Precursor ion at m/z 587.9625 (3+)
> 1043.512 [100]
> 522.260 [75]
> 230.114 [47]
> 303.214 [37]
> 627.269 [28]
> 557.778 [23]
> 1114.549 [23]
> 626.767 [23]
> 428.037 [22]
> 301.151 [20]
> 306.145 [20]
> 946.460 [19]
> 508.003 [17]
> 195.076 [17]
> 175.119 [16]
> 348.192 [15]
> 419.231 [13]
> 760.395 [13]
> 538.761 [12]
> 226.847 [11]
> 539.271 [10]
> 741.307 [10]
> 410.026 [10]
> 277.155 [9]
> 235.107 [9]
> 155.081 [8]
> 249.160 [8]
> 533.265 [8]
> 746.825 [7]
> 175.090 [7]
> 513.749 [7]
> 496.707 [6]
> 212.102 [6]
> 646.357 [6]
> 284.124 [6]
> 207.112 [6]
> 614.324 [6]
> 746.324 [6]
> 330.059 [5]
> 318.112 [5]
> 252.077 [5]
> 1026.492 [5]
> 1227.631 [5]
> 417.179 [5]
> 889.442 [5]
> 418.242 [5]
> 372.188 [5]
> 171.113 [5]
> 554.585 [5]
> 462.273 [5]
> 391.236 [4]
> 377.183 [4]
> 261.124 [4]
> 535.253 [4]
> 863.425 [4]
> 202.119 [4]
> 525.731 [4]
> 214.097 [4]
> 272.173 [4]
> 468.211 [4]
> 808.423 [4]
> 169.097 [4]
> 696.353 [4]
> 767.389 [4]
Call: TQAAYLAPGENLDDKR
Assignment confidence: confident, 99%
Precursor mass error: -2.1 ppm
Explained intensity: 67%
Cleavages seen: 14 of 15
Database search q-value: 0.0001
Neutral mass: 1760.866 Da
Ions assigned:
| m/z | ion |
|---|---|
| 175.119 | y1 |
| 303.214 | y2 |
| 418.242 | y3 |
| 533.265 | y4 |
| 646.357 | y5 |
| 760.395 | y6 |
| 889.442 | y7 |
| 946.460 | y8 |
| 1043.512 | y9 |
| 522.260 | y9^2+ |
| 1114.549 | y10 |
| 557.778 | y10^2+ |
| 1227.631 | y11 |
| 614.324 | y11^2+ |
| 230.114 | b2 |
| 301.151 | b3 |
| 372.188 | b4 |
| 535.253 | b5 |
| 1026.492 | y9-NH3 |
| 513.749 | y9-NH3^2+ |
| 212.102 | b2-H2O |
| 284.124 | b3-NH3 |
| 202.119 | a2 |
| 155.081 | internal PG |
| 169.097 | internal AP |
| 207.112 | internal AY-CO |
| 235.107 | internal AY |
| 249.160 | internal YL-CO |
| 277.155 | internal YL |
| 306.145 | internal AAY |
| 348.192 | internal AYL |
| 419.231 | internal AAYL |

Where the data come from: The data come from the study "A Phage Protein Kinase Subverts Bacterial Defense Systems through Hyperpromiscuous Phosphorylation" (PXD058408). The sample derives from Escherichia coli. Cells were lysed in guanidinium buffer, proteins precipitated on filter plates and digested with trypsin, and phosphopeptides enriched with Fe-NTA beads. Sample conditions: material: cells. Protein digestion was performed with trypsin. Which fragmentation method? HCD.